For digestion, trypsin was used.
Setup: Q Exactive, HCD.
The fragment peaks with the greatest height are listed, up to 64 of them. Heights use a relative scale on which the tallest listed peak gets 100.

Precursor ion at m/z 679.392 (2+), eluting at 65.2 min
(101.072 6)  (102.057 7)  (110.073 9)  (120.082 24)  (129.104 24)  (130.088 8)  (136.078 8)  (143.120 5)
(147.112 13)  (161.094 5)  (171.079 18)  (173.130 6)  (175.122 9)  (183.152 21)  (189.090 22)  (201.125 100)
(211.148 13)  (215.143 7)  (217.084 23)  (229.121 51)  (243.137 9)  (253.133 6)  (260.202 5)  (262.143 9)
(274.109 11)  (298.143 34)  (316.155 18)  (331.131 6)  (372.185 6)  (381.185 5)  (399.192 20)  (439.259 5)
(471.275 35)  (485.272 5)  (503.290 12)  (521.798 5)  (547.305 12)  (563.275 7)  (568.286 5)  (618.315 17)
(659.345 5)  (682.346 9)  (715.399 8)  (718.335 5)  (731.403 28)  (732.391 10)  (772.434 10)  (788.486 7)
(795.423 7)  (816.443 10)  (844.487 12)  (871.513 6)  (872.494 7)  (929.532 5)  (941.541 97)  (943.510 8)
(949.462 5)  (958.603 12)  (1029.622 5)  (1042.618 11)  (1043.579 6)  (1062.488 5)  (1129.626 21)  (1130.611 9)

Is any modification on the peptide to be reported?
The answer is no.

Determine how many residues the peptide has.
13 residues in total.

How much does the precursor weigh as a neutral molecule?
Neutral mass = 2 × (m/z − 1.00728) = 1356.769 Da.

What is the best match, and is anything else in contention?
TDVLLTPATDALK
Reliability: 99%

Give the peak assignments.
147.112 y1; 260.202 y2; 547.305 y5; 715.399 y7; 816.443 y8; 929.532 y9; 1042.618 y10; 217.084 b2; 316.155 b3; 129.104 y1-H2O; 130.088 y1-NH3; 298.143 b3-H2O; 189.090 a2

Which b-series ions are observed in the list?
b2 and b3.